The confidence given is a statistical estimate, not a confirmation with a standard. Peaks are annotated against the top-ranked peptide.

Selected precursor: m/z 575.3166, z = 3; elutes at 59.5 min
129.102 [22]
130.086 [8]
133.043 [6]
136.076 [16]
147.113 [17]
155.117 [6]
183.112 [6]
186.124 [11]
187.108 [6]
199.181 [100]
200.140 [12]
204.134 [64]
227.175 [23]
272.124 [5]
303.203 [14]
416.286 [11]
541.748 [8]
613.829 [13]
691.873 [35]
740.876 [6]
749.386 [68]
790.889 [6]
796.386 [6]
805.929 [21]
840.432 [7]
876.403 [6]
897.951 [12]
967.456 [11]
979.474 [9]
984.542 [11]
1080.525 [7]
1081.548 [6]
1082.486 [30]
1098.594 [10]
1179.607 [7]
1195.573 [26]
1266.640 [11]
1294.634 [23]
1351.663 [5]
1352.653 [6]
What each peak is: 129.102 -> y1-H2O, 130.086 -> y1-NH3, 147.113 -> y1, 186.124 -> y2-H2O, 187.108 -> y2-NH3, 199.181 -> a2, 204.134 -> y2, 227.175 -> b2, 272.124 -> DGV internal, 303.203 -> y3, 416.286 -> y4, 613.829 -> y11++, 691.873 -> y13++, 740.876 -> y14-NH3++, 749.386 -> y14++, 805.929 -> y15++, 984.542 -> y9, 1098.594 -> y10
Putative peptide: LLDGVQNPRAEDLVGK [99%]
Theoretical neutral mass: 1722.9264 Da
Share of listed intensity explained: 66%
Source protein: Complement C3 (C3, P01024)
Measured neutral mass: 1722.928 Da
Specificity: one end was not made by the enzyme

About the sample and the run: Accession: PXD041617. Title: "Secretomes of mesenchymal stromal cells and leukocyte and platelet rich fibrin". Source species: Homo sapiens. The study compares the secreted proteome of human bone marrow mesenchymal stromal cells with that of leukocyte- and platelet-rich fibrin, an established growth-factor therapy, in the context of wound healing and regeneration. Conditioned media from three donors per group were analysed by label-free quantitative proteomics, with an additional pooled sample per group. Sample details: material: L-PRF conditioned medium; extract: conditioned medium, 3 kDa ultrafiltration. The protease here was trypsin. Mass spectrometer: LTQ Orbitrap Elite. Fragmentation method: HCD.